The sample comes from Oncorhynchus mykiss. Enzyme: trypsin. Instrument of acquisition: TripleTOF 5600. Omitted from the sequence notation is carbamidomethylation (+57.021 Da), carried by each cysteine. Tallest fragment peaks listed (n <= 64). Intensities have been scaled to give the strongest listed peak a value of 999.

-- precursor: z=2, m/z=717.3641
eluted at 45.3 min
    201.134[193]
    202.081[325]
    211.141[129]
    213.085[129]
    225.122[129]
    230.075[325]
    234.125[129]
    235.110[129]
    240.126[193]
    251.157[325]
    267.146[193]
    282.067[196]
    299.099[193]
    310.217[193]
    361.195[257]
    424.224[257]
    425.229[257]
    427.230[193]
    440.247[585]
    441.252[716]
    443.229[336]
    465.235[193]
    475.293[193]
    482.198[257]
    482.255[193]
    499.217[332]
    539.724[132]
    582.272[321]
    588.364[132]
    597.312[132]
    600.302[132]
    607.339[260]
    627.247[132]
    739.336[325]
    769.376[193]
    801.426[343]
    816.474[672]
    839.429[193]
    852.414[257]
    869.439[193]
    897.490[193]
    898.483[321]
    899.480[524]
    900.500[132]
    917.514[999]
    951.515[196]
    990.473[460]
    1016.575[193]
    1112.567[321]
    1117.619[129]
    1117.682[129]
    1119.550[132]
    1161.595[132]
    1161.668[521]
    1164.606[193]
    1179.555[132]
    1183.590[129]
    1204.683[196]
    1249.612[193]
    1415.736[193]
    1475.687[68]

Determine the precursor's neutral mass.
1432.714 Da, found by subtracting 1.00728 from the m/z and multiplying the difference by 2.

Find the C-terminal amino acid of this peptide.
Lysine (K).

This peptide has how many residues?
Residue count: 13.

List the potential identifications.
DNSTVTPMLTVQK (prob. 99%)

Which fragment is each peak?
- a2, 202.081
- b2, 230.075
- b3-H2O, 299.099
- TPML internal, 443.229
- y4, 475.293
- b5-H2O, 499.217
- y5, 588.364
- y7, 816.474
- y8-NH3, 900.500
- y8, 917.514
- y9, 1016.575
- y10, 1117.619
- y11, 1204.683

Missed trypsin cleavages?
No, none.

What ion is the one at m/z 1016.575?
m/z 1016.575, ion y9, the last 9 residues (VTPMLTVQK), charge 1+.

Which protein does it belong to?
Transaldolase (GSONMT00016562001, A0A060YVM5), residues 212 to 224.

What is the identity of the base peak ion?
The peak at m/z 917.514 comes from y8, that is, the last 8 residues (TPMLTVQK), charge 1+.